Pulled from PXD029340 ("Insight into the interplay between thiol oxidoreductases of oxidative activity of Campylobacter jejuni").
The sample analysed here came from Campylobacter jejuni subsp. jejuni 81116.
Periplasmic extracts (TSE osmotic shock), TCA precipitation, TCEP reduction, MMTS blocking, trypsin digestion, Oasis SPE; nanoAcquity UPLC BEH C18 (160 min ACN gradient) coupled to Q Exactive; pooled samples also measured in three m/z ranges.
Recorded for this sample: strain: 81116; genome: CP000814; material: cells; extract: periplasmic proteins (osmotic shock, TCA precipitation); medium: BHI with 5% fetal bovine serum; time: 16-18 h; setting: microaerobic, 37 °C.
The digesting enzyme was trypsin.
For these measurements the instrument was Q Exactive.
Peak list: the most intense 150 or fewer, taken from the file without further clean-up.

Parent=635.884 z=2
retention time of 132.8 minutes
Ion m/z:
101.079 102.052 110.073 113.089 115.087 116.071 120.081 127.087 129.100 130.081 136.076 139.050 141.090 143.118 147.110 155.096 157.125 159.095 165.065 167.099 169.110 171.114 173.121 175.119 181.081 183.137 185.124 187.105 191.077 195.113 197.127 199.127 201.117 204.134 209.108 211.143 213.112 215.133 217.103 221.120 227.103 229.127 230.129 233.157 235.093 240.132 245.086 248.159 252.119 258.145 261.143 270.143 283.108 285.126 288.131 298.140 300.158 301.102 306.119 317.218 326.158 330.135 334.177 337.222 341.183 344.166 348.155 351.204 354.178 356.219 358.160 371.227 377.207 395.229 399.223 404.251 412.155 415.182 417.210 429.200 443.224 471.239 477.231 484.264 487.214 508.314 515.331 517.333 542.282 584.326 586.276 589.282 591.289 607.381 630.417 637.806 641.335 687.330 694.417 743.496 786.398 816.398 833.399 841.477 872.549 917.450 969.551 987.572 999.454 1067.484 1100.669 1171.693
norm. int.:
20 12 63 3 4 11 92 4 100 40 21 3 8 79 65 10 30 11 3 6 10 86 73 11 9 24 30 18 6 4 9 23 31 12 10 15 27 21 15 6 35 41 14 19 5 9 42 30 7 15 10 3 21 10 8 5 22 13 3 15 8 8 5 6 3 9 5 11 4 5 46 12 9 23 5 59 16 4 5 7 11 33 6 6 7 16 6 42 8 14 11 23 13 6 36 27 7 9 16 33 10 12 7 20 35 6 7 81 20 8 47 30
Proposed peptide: VALDELLISGIK
Confidence: 0.99
Modifications: none
Molecular formula: C58H103N13O18
Calculated monoisotopic mass: 1269.7544 Da
Matched intensity: 29%
Backbone bonds with an ion: 9 of 11
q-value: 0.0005
Assignments: [(143.118, "a2"), (171.114, "b2"), (240.132, "internal-ISG-H2O"), (258.145, "internal-ISG"), (317.218, "y3"), (356.219, "internal-ELL"), (358.160, "internal-LDE"), (371.227, "a4"), (399.223, "b4"), (404.251, "y4"), (429.200, "internal-ALDE"), (517.333, "y5"), (630.417, "y6"), (743.496, "y7"), (872.549, "y8"), (969.551, "y9-H2O"), (987.572, "y9"), (1100.669, "y10"), (1171.693, "y11")]